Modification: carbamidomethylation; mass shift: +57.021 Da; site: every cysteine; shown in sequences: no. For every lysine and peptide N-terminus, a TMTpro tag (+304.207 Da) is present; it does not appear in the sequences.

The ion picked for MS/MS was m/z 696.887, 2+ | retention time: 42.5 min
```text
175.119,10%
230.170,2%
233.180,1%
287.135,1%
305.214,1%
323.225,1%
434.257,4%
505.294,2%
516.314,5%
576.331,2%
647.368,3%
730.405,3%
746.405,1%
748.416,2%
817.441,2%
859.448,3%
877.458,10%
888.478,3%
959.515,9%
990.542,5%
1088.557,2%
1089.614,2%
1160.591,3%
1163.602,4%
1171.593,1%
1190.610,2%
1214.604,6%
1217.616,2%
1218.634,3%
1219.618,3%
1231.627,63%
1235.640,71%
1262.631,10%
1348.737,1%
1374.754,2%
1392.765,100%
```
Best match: EAAATEIVER
Probability correct: 0.99
Molecular formula: C53[13C]7H102N14[15N]2O21
Monoisotopic mass: 1391.7581 Da
Intensity explained: 49%
Cleavages seen: 9 of 9
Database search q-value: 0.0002
Source protein: Probable proline--tRNA ligase, mitochondrial (Pars2, Q5M7W7)
Residues: 383-392
Species: Rattus norvegicus
Observed mass: 1391.759 Da
Fragment matches:
mz,ion
175.119,y1
287.135,y2-NH3
305.214,tag ion
434.257,b1
505.294,b2
516.314,y4
576.331,b3
647.368,b4
730.405,b5-H2O
746.405,y6
748.416,b5
817.441,y7
859.448,b6-H2O
877.458,b6
888.478,y8
959.515,y9
990.542,b7
1089.614,b8
1392.765,p

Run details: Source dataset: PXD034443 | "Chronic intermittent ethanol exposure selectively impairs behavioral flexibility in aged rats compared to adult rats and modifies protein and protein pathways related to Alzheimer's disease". Sample source (organism): Rattus norvegicus. The sample: material: hippocampus; time: aged (70 weeks old at start); tmt mix: ethanol gavage and water gavage rats; fraction: 6. The protease used was trypsin. Source instrument: Q Exactive HF.